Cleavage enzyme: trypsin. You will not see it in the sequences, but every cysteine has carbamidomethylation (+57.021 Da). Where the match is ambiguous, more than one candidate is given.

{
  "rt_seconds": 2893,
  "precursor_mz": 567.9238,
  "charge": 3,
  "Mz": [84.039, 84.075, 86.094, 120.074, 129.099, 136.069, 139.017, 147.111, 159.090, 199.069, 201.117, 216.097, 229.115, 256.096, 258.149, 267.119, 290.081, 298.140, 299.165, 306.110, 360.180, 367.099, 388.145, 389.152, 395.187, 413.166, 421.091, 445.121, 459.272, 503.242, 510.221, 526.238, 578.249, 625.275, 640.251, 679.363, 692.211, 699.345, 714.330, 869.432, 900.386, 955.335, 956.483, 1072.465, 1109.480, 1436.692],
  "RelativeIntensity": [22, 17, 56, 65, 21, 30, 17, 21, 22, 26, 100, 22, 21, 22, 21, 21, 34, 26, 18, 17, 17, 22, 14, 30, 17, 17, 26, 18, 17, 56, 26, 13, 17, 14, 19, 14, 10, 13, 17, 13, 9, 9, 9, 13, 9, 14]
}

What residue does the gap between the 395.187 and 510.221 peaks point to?
Spacing 115.034 -> aspartate (D), residue mass 115.027.

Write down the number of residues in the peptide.
Number of residues: 15.

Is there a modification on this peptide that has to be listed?
Yes. To report: oxidation on M13.

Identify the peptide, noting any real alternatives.
DLSVNTGDWFGDM(ox)TK [very high, 99%]

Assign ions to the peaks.
m/z 201.12: a2
m/z 86.09: immonium L/I
m/z 503.24: y5-CH4SO
m/z 298.14: b3-H2O
m/z 510.22: y4
m/z 159.09: immonium W
m/z 129.10: y1-H2O
m/z 147.11: y1
m/z 229.12: b2
m/z 395.19: y3
m/z 578.25: y10-H2O 2+
m/z 714.33: y6
m/z 388.15: internal NTGD
m/z 1072.47: y9
m/z 900.39: y7
m/z 1109.48: y10-CH4SO

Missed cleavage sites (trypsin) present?
No missed sites.

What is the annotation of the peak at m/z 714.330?
At m/z 714.330: y6, corresponding to the last 6 residues (FGDMTK), charge 1+.

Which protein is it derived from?
Fumarate reductase iron-sulfur subunit (F7218_00435, A0A7K1NY72, Helicobacter pylori), residues 105 to 119 (shared; other genes: 5).